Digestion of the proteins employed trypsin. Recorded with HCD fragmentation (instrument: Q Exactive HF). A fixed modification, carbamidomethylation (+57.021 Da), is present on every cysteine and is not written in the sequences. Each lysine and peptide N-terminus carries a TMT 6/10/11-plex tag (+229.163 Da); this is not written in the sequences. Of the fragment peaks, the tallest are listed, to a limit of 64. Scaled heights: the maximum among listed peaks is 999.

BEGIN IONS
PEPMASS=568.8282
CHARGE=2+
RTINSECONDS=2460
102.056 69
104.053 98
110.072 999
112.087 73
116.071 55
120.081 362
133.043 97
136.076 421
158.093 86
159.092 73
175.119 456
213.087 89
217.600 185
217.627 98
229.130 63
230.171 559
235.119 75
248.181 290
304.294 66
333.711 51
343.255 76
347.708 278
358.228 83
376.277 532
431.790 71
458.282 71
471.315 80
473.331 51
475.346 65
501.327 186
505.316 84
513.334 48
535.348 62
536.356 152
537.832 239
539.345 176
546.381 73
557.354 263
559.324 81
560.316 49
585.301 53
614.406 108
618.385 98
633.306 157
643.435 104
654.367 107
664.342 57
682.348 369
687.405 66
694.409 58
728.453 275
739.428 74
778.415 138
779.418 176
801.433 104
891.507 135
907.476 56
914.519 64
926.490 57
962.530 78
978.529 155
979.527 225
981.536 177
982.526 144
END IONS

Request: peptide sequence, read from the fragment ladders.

The neutral mass is 1135.642 Da for the 2+ precursor at m/z 568.8282.

b ions, from the N-terminus, starting at a proton (1.007):
b1 358.228: +357.221 = Q with the terminal +229.16
b2 471.315: +113.087 = L/I
b3 618.385: +147.070 = F
b4 778.415: +160.030 = C(+57.02)
b5 891.507: +113.092 = L/I
b6 962.530: +71.023 = A
Whole peptide (MH+, less water) minus the last b ion: 156.11 = R

The matching peptide is QLFCLAR; 1135.637 Da is its calculated mass. The ladders do not distinguish L from I.

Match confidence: very strong
Peak identities: 112.087 is Imm-R-NH3, 120.081 is Imm-F, 133.043 is Imm-C(cam), 158.093 is y1-NH3, 175.119 is y1, 229.130 is y2-NH3, 230.171 is whole tag, 358.228 is b1, 471.315 is b2, 560.316 is parent-NH3²⁺, 618.385 is b3, 778.415 is b4, 779.418 is y6, 891.507 is b5, 962.530 is b6
Likely also present: ATVLNYMPHCIR (3+), giving 501.327 is b3, 614.406 is b4, 682.348 is y5, 728.453 is b5